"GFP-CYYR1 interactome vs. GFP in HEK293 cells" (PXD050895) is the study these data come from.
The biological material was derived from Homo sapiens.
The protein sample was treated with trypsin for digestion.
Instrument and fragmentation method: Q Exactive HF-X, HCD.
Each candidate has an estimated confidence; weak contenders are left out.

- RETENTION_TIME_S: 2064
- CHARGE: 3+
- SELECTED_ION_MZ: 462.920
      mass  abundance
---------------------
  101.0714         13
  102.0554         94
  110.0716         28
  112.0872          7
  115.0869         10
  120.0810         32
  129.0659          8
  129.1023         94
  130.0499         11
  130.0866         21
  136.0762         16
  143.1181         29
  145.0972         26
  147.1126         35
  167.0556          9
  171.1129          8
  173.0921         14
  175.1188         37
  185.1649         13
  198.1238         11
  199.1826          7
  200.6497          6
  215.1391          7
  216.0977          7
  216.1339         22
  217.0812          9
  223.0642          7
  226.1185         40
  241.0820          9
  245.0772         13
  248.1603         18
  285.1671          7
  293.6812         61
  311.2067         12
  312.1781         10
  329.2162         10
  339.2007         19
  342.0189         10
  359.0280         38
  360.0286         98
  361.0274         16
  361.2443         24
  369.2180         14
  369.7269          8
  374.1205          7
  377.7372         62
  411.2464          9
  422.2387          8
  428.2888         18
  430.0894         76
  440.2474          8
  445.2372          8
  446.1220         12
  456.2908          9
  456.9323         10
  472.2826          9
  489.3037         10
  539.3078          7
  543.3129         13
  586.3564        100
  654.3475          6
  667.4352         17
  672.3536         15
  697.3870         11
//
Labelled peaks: [(101.0714, "immonium Q"), (102.0554, "immonium E"), (129.1023, "y1-H2O"), (130.0866, "y1-NH3"), (147.1126, "y1"), (198.1238, "b2-H2O"), (216.1339, "b2"), (248.1603, "y2"), (285.1671, "y5-NH3^2+"), (293.6812, "y5^2+"), (311.2067, "b3-H2O"), (329.2162, "b3"), (339.2007, "internal PQL"), (361.2443, "y3"), (374.1205, "internal DEE"), (428.2888, "b4"), (440.2474, "internal PQLT"), (489.3037, "y4"), (543.3129, "b5"), (586.3564, "y5"), (654.3475, "b6-H2O"), (672.3536, "b6"), (697.3870, "y6-H2O")]
Proposed peptide: SKLVDEEPQLTK
Confidence: secure
PTMs: none
Calculated mass: 1385.7402 Da
Explained intensity: 45%
Backbone bonds with an ion: 10 of 11
Source protein: ATP-binding cassette sub-family F member 2 (ABCF2, Q9UG63)
Protein positions: 607-618
Protein's organism: Homo sapiens
Precursor neutral mass: 1385.738 Da
Order not fixed by the main ion series: S1-K2